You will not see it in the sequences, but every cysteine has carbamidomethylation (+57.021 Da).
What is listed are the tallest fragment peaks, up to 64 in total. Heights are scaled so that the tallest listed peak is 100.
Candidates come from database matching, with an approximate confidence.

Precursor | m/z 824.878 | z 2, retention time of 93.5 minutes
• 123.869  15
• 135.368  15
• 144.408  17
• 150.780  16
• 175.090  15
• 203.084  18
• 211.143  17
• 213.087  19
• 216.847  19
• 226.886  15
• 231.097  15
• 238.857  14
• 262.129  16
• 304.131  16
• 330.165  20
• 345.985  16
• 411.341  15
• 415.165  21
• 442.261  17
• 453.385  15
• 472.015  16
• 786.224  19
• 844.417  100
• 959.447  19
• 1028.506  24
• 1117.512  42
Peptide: MATEVSADPLGDEWK
Est. probability: 0.90
Also possible: -
Mods: none
Formula: C71H109N17O26S
Share of listed intensity explained: 55%
Backbone bonds with an ion: 5 of 14
Source protein: 40S ribosomal protein S6 (RPS6, A0A671WV63)
Residues: 32-46
Precursor neutral mass: 1647.741 Da
Residues the ladder does not order: M1-A2, E4-V5, S6-A7, P9-K15
Ions assigned:
175.090 a_2
203.084 b_2
211.143 int. PL
213.087 int. DP
231.097 int. TE
304.131 b_3
330.165 int. TEV
415.165 b_4-H2O
844.417 y_7
959.447 y_8
1117.512 y_10

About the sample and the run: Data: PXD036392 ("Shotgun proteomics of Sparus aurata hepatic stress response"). Taxon: Sparus aurata. Cleavage enzyme: trypsin. Instrument = Q Exactive.